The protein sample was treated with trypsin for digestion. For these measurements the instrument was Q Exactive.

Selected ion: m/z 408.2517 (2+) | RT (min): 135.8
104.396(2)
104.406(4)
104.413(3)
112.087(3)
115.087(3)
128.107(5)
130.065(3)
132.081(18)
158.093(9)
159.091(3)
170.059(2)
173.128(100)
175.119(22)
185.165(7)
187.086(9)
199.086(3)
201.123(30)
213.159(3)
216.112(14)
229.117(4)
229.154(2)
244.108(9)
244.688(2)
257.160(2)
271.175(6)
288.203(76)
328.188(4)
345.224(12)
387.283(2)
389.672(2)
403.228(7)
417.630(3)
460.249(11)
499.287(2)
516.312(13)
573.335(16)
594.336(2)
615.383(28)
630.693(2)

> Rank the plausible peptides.
SLVLDLR, probability 99%

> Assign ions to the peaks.
m/z 112.087: immonium R-NH3
m/z 158.093: y1-NH3
m/z 173.128: a2
m/z 175.119: y1
m/z 185.165: int. LV-CO
m/z 201.123: b2
m/z 213.159: int. LV
m/z 229.117: int. LD
m/z 271.175: y2-NH3
m/z 288.203: y2
m/z 328.188: int. VLD
m/z 403.228: y3
m/z 499.287: y4-NH3
m/z 516.312: y4
m/z 615.383: y5

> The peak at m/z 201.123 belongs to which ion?
The peak at m/z 201.123 is assigned to b2, which represents the first 2 residues (SL), charge 1+.

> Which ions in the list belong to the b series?
b2.

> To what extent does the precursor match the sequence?
The calculated value is m/z 408.2529, and the resulting error is -2.9 ppm.

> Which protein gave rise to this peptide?
Peptidase, S41 family (L490_0031, A0ABR4R8C3), residues 244 to 250.